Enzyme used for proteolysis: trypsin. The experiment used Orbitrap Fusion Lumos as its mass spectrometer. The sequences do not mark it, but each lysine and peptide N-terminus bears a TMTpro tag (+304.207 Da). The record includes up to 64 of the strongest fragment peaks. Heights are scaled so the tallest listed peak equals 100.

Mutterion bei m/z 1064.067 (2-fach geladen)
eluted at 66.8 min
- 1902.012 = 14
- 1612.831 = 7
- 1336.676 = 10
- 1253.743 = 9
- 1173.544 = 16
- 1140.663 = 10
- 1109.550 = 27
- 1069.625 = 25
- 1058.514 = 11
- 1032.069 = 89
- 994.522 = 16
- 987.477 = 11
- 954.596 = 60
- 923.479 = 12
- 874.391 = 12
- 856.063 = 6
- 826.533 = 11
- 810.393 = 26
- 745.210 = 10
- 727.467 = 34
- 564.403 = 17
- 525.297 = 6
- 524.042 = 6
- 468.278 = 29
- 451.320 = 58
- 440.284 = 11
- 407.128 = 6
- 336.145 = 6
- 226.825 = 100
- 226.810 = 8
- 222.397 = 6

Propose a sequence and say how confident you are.
YGM[+15.9949]SDLAN[+0.9840]GAVYIK
Estimated probability: 0.99
Alternative assignments: none in contention

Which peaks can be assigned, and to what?
* 1032.07 = parent-CH4SO²⁺
* 954.60 = y6
* 451.32 = y1
* 727.47 = y3
* 468.28 = b1
* 1109.55 = b8-CH4SO
* 810.39 = b5-CH4SO
* 1069.63 = y7
* 564.40 = y2
* 994.52 = b7-CH4SO
* 1173.54 = b8
* 923.48 = b6-CH4SO
* 874.39 = b5
* 440.28 = a1
* 1058.51 = b7
* 987.48 = b6
* 826.53 = y4
* 1140.66 = y8
* 1336.68 = b11-CH4SO
* 1253.74 = y9
* 525.30 = b2